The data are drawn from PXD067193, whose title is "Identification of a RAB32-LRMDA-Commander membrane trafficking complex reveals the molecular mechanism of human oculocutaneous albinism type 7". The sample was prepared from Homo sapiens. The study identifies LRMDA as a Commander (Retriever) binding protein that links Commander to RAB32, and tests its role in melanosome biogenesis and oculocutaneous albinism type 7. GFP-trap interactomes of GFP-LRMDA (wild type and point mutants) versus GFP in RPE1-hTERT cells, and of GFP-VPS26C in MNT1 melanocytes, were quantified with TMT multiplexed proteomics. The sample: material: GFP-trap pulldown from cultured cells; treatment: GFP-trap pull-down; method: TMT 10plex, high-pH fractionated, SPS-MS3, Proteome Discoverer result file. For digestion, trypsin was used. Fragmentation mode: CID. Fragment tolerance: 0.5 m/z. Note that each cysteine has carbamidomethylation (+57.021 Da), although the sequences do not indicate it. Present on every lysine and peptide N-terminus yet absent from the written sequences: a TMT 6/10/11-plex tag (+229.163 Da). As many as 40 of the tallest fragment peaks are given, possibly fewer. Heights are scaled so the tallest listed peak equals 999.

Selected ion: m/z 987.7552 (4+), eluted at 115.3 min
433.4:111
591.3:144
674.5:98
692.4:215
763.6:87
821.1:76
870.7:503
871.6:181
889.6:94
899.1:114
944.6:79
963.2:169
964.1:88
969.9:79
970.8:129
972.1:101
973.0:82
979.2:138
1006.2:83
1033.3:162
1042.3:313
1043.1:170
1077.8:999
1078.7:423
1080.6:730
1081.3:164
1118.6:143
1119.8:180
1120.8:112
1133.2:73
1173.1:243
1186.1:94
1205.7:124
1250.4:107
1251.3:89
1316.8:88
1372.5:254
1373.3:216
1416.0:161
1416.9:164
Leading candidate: GISEDSHLESLQDVGQSAAPTFMISPETVTGTGK - strong
Chemical formula: C164[13C]8H277N41[15N]2O60S | Theoretical neutral mass: 3946.9876 Da | Mass error: +1.0 ppm | Intensity explained: 48% | Cleavages seen: 13 of 33 | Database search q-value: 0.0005 | Source protein: Microtubule-associated protein 4 (MAP4, P27816) | Position in protein: 600-633 | Protein's organism: Homo sapiens | Neutral mass: 3946.992 Da
Labelled peaks:
433.4,y2
591.3,y4
674.5,y5-H2O
692.4,y5
763.6,b12^2+
821.1,b13^2+
870.7,b14^2+
899.1,b15^2+
963.2,b16^2+
1042.3,b18^2+
1077.8,b19^2+
1118.6,y9
1205.7,y10
1250.4,b22^2+
1372.5,b24^2+
1416.0,b25^2+